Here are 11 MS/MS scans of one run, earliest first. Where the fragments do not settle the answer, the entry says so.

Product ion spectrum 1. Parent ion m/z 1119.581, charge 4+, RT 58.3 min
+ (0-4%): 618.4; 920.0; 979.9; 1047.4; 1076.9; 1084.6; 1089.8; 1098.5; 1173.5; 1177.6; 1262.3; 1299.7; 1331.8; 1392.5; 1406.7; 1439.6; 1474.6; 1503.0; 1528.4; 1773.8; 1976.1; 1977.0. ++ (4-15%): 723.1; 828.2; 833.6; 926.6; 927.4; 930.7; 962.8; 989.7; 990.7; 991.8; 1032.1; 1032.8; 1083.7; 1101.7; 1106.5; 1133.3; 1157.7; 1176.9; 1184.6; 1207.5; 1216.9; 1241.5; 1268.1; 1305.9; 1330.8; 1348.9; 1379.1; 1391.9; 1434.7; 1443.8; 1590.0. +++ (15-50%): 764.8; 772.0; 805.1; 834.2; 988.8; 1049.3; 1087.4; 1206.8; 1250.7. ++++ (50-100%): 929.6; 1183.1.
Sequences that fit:
1. (tmtpro)-K(tmtpro)SATVK(tmtpro)PGAVGAGEFVSPC(cam)ESGDNTGEPSALEEQR via the M+1 peak [55%]
Measured neutral mass: 4474.295 Da (M+1 peak)
Marked peaks: 764.8 [b6(2+)], 834.2 [b17(3+)], 926.6 [b10(2+)], 929.6 [y8], 930.7 [y8 isotope], 962.8 [b20(3+)], 988.8 [y18(2+)], 991.8 [b21(3+)], 1032.1 [y19(2+)], 1049.3 [b23(3+)], 1083.7 [b14(2+)], 1087.4 [b24(3+)], 1098.5 [y10-NH3], 1206.8 [b16(2+)], 1241.5 [b17-H2O(2+)], 1250.7 [b17(2+)], 1330.8 [y12], 1331.8 [y12 isotope], 1379.1 [b19(2+)]

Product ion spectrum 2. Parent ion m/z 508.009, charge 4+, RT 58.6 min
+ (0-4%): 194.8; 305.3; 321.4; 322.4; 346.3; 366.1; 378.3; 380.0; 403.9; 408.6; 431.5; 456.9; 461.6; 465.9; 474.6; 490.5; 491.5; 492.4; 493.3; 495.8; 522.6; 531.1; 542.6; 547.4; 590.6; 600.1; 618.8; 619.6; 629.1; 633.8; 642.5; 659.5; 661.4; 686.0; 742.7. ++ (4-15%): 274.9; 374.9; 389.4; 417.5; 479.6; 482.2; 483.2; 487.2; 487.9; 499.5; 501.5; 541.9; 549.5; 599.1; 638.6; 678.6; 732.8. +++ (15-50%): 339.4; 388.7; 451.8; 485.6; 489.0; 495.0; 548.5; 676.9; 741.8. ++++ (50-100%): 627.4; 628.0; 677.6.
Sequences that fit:
1. DK(tmtpro)EVGNLYDMFHTR [99%]
From protein: Deoxynucleoside triphosphate triphosphohydrolase SAMHD1 (SAMHD1, Q9Y3Z3)
Protein's organism: Homo sapiens
Measured neutral mass: 2028.007 Da
Marked peaks: 339.4 [b3(2+)], 388.7 [b4(2+)], 451.8 [y11(3+)], 485.6 [y7(2+)], 495.0 [y12(3+)], 541.9 [y8(2+)], 548.5 [b2], 549.5 [b2 isotope], 599.1 [y9(2+)], 627.4 [y10(2+)], 659.5 [b3-H2O], 676.9 [y11(2+)], 677.6 [b3], 678.6 [b3 isotope], 741.8 [y12(2+)]

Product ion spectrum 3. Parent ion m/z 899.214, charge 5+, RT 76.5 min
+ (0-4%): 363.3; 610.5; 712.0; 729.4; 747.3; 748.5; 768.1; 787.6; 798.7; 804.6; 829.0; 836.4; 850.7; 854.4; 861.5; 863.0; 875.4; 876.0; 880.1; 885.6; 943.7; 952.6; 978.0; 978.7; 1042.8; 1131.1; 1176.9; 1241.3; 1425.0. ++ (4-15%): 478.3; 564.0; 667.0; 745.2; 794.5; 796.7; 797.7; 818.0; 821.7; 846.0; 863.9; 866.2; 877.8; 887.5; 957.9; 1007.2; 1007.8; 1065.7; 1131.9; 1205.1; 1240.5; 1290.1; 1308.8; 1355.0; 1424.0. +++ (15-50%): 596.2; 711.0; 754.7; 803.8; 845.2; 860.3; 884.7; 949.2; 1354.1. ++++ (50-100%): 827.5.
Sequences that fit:
1. (tmtpro)-LWEQSGHWEHYQEDMFAVQPPGSDRPPSSQSDDSTR via the M+1 peak [95%]
From protein: Threonine--tRNA ligase, mitochondrial (TARS2, Q9BW92)
Protein's organism: Homo sapiens
Measured neutral mass: 4491.034 Da (M+1 peak)
Marked peaks: 363.3 [y3], 478.3 [y4], 796.7 [y15(2+)], 827.5 [b17(3+)], 845.2 [y16(2+)], 860.3 [b18(3+)], 949.2 [y18-NH3(2+)], 1007.2 [y19(2+)], 1240.5 [b17(2+)], 1354.1 [b19(2+)]

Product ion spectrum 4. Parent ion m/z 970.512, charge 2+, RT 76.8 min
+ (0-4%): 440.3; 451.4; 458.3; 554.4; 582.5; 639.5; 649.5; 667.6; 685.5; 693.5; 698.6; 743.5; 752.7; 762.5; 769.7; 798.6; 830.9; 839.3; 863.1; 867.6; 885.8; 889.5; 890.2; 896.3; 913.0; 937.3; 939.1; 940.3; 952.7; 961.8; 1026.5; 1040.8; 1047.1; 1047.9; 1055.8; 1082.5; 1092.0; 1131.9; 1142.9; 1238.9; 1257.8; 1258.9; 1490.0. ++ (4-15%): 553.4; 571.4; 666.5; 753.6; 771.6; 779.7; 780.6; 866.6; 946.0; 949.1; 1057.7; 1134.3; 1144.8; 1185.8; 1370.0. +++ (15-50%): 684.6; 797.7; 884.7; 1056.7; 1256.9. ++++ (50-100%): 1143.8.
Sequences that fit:
1. SQLELLISPTC(cam)SC(cam)K(tmtpro) [99%]
From protein: Sister chromatid cohesion protein PDS5 homolog A (PDS5A, Q29RF7)
Protein's organism: Homo sapiens
Measured neutral mass: 1939.009 Da
Marked peaks: 440.3 [b4-H2O], 451.4 [y1], 553.4 [b5-H2O], 571.4 [b5], 666.5 [b6-H2O], 684.6 [b6], 685.5 [b6 isotope], 698.6 [y3], 769.7 [a7], 779.7 [b7-H2O], 797.7 [b7], 798.6 [b7 isotope], 866.6 [b8-H2O], 884.7 [b8], 885.8 [b8 isotope], 961.8 [prec-H2O(2+)], 1056.7 [y6], 1057.7 [y6 isotope], 1143.8 [y7], 1144.8 [y7 isotope], 1256.9 [y8], 1257.8 [y8 isotope], 1370.0 [y9], 1490.0 [b13]

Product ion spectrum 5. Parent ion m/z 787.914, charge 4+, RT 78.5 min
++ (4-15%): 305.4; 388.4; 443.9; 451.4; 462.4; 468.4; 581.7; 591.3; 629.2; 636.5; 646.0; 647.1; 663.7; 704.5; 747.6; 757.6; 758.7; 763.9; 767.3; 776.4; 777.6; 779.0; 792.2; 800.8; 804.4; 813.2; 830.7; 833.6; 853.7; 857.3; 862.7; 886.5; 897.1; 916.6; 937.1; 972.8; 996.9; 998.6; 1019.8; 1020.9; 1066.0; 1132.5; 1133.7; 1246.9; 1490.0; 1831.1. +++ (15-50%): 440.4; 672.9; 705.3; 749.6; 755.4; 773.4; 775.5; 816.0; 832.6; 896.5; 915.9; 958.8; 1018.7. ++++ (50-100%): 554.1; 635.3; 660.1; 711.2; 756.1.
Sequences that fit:
1. (tmtpro)-YPALHK(tmtpro)PEN(deam)QDIDWGALEGETR [75%]
2. (tmtpro)-YPALHK(tmtpro)PENQ(deam)DIDWGALEGETR [10%]
From protein: Plastin-2 (LCP1, P13796)
Protein's organism: Homo sapiens
Measured neutral mass: 3147.627 Da
Marked peaks (top candidate): 388.4 [y3-NH3 or y7(2+)], 440.4 [a1], 443.9 [b5(2+)], 462.4 [y4], 468.4 [b1], 591.3 [y5], 635.3 [b11(3+)], 636.5 [b3], 660.1 [b6(2+)], 704.5 [y6], 711.2 [b13(3+)], 749.6 [b4], 755.4 [y17(3+)], 757.6 [y7-H2O], 773.4 [b8(2+) or b14(3+)], 775.5 [y7], 776.4 [y7 isotope], 800.8 [y18(3+)], 816.0 [b16(3+)], 830.7 [b9(2+)], 832.6 [y8], 833.6 [y8 isotope], 853.7 [b17(3+)], 915.9 [b19(3+) or y16(2+)], 958.8 [b20(3+)], 1018.7 [y9], 1019.8 [y9 isotope], 1132.5 [y17(2+)], 1133.7 [y10], 1490.0 [y13], 1831.1 [y16]

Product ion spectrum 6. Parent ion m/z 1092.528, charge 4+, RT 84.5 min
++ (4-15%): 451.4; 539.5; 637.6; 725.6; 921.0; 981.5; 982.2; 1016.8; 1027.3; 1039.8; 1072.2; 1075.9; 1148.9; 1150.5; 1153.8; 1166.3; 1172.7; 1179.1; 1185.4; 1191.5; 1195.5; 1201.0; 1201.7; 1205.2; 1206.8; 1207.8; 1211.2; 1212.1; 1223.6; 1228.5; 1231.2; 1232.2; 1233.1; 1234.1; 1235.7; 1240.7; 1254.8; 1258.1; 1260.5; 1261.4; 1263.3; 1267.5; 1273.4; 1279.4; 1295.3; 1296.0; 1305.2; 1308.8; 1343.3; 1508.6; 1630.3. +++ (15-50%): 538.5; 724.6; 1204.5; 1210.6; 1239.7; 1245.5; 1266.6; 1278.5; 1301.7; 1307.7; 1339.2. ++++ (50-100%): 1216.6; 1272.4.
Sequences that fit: unknown
Measured neutral mass: 4366.083 Da

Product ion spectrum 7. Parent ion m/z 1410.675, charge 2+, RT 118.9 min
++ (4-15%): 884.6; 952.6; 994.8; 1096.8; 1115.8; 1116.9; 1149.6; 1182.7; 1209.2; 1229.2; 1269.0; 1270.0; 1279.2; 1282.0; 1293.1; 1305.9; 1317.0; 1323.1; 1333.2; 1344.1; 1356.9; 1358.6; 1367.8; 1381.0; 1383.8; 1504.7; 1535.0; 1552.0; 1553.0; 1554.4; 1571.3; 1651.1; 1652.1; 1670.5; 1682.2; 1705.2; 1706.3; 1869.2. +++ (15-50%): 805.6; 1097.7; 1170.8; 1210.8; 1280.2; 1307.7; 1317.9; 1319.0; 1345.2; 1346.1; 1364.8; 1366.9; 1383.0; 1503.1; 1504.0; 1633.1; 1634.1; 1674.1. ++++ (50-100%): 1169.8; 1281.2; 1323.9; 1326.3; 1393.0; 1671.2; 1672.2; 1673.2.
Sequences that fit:
1. (tmtpro)-NLASDFYSDFSVPSTSVGSYESR via the M+1 peak [80%]
Measured neutral mass: 2819.335 Da (M+1 peak)
Marked peaks: 805.6 [b5], 884.6 [y8], 952.6 [b6], 1097.7 [b7-H2O], 1115.8 [b7], 1116.9 [b7 isotope], 1169.8 [y11], 1170.8 [y11 isotope], 1269.0 [y12], 1270.0 [y12 isotope], 1317.9 [b9], 1319.0 [b9 isotope], 1503.1 [y14], 1535.0 [b11-NH3], 1552.0 [b11], 1633.1 [b12-H2O], 1634.1 [b12-H2O isotope], 1651.1 [b12], 1652.1 [b12 isotope]

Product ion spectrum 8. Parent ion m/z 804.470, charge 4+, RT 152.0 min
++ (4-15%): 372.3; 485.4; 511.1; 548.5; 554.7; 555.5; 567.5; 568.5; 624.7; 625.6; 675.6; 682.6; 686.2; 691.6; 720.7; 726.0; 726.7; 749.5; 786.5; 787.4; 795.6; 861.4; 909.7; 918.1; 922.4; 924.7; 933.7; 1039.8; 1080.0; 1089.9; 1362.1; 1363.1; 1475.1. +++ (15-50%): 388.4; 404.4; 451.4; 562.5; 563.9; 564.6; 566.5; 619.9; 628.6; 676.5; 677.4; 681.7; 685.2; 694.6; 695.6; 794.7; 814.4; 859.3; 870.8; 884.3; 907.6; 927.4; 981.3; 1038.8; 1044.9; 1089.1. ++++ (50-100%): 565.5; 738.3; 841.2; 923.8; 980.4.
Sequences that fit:
1. (tmtpro)-VYGPSTEPLLLLEEIEK(tmtpro)ENK(tmtpro) via the M+1 peak [98%]
From protein: NEDD4-binding protein 1 (N4BP1, O75113)
Protein's organism: Homo sapiens
Measured neutral mass: 3213.851 Da (M+1 peak)
Marked peaks: 404.4 [b1], 451.4 [y1], 548.5 [y2-NH3], 563.9 [y4(2+)], 565.5 [y2], 566.5 [y2 isotope], 628.6 [y5(2+)], 676.5 [y3-H2O], 681.7 [b10(2+)], 685.2 [y6(2+)], 694.6 [y3], 695.6 [y3 isotope], 738.3 [b11(2+)], 749.5 [y7(2+)], 794.7 [b12(2+)], 814.4 [y8(2+)], 859.3 [b13(2+)], 870.8 [y9(2+)], 909.7 [b6], 918.1 [y10-H2O(2+)], 923.8 [b14(2+)], 927.4 [y10(2+)], 980.4 [b15(2+)], 1038.8 [b7], 1039.8 [b7 isotope], 1044.9 [b16(2+)], 1089.1 [y13(2+)], 1362.1 [b10], 1363.1 [b10 isotope], 1475.1 [b11]

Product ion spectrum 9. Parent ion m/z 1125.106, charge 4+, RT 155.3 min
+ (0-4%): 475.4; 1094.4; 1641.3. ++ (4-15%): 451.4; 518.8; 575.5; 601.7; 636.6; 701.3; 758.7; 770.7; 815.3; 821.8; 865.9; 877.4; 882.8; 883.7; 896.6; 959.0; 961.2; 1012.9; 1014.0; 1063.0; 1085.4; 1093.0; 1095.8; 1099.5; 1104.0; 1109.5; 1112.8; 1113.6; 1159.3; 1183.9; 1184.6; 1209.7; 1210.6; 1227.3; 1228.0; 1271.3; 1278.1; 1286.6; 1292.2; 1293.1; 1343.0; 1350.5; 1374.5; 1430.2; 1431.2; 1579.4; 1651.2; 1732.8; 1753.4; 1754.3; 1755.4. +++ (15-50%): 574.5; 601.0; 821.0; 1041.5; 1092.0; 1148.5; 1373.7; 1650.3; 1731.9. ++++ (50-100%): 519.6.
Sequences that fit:
1. (tmtpro)-GLVPVLENSQGQLIYESAITC(cam)EYLDEAYPGK(tmtpro)K(tmtpro) [99%]
From protein: Glutathione S-transferase omega-1 (GSTO1, P78417)
Protein's organism: Homo sapiens
Measured neutral mass: 4496.395 Da
Marked peaks: 451.4 [y1], 475.4 [b2], 519.6 [y4(2+)], 574.5 [b3], 575.5 [b3 isotope], 601.0 [y5(2+)], 636.6 [y6(2+)], 758.7 [y8(2+)], 770.7 [b5], 815.3 [y9(2+)], 877.4 [b14(2+)], 883.7 [y2 or b6], 896.6 [y10(2+)], 961.2 [y11(2+)], 1012.9 [b7], 1014.0 [b7 isotope], 1092.0 [y13(2+)], 1148.5 [y14(2+)], 1227.3 [y16(2+)]

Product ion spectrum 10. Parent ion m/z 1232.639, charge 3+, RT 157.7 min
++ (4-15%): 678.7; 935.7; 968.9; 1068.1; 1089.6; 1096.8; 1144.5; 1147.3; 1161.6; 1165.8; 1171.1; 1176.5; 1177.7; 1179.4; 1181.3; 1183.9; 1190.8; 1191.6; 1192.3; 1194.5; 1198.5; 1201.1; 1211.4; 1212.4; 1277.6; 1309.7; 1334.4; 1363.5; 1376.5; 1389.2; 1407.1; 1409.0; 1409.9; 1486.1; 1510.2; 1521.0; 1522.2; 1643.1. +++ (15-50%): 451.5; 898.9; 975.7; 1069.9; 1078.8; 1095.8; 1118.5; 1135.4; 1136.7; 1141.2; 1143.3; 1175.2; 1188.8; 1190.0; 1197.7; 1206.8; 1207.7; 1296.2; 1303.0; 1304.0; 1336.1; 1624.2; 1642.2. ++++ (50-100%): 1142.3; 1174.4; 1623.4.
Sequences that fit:
1. (tmtpro)-AEQQDVNVNPEITALQTMLAEC(cam)QENLK(tmtpro) via the M+1 peak [55%]
2. (tmtpro)-AEQQDVNVNPEITALQ(deam)TMLAEC(cam)QENLK(tmtpro) [20%]
3. (tmtpro)-AEQQDVNVN(deam)PEITALQTMLAEC(cam)QENLK(tmtpro) [10%]
From protein: Centrosomal protein of 44 kDa (CEP44, Q9C0F1)
Protein's organism: Homo sapiens
Measured neutral mass: 3694.895 Da (M+1 peak)
Marked peaks (top candidate): 451.5 [y1], 678.7 [y3], 935.7 [y5], 975.7 [b6], 1069.9 [b17-H2O(2+)], 1078.8 [b17(2+)], 1089.6 [b7], 1095.8 [y6], 1096.8 [y6 isotope], 1135.4 [b18-H2O(2+)], 1188.8 [b8], 1190.0 [b8 isotope], 1201.1 [b19(2+)], 1206.8 [y7-H2O], 1207.7 [y7-H2O isotope], 1303.0 [b9], 1409.0 [y9]

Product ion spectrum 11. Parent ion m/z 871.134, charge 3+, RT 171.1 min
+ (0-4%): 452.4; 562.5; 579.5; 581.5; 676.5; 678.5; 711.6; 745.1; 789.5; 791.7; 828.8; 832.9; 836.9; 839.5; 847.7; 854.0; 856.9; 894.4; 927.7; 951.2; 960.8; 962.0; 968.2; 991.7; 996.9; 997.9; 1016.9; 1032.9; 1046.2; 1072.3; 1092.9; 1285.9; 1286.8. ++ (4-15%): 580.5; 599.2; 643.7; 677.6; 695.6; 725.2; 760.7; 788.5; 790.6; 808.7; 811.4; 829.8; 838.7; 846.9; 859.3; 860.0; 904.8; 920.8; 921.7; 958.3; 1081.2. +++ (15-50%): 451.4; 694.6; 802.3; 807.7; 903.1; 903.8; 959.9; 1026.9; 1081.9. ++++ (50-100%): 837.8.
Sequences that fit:
1. (tmtpro)-TISAQDT(ph)LAYATALLNEK(tmtpro) [40%]
2. (tmtpro)-TIS(ph)AQDTLAYATALLNEK(tmtpro) [40%]
3. (tmtpro)-T(ph)ISAQDTLAYATALLNEK(tmtpro) [10%]
From protein: Ubiquitin carboxyl-terminal hydrolase 24 (USP24, Q9UPU5)
Protein's organism: Homo sapiens
Measured neutral mass: 2610.380 Da
Marked peaks (top candidate): 451.4 [y1], 452.4 [y1 isotope], 562.5 [y2-H2O], 580.5 [y2], 581.5 [y2 isotope], 643.7 [b9(2+)], 677.6 [b4], 678.5 [b4 isotope], 694.6 [y3], 695.6 [y3 isotope], 711.6 [b11-H3PO4(2+)], 725.2 [b10(2+)], 760.7 [b11(2+)], 790.6 [y4-NH3], 791.7 [y4-NH3 isotope], 802.3 [b12-H2O(2+)], 807.7 [y4], 808.7 [y4 isotope], 811.4 [b12(2+)], 837.8 [b13-H2O(2+) or y12-H2O(2+)], 846.9 [y12(2+) or b13(2+)], 903.1 [b14(2+)], 920.8 [y5], 921.7 [y5 isotope], 959.9 [b15(2+)], 991.7 [y6], 1081.2 [b17(2+)], 1092.9 [y7], 1285.9 [b9], 1286.8 [b9 isotope]

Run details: The sample was sourced from Homo sapiens. Human cancer cells treated with alkynylated stereoprobes; labelled proteins enriched and analysed by multiplexed chemoproteomic LC-MS/MS on Orbitrap Fusion/Eclipse. Conditions of this sample: strain: Ramos; material: cells. Proteins were proteolysed with trypsin. Fragmentation type: CID. Fragment tolerance: 0.5 m/z.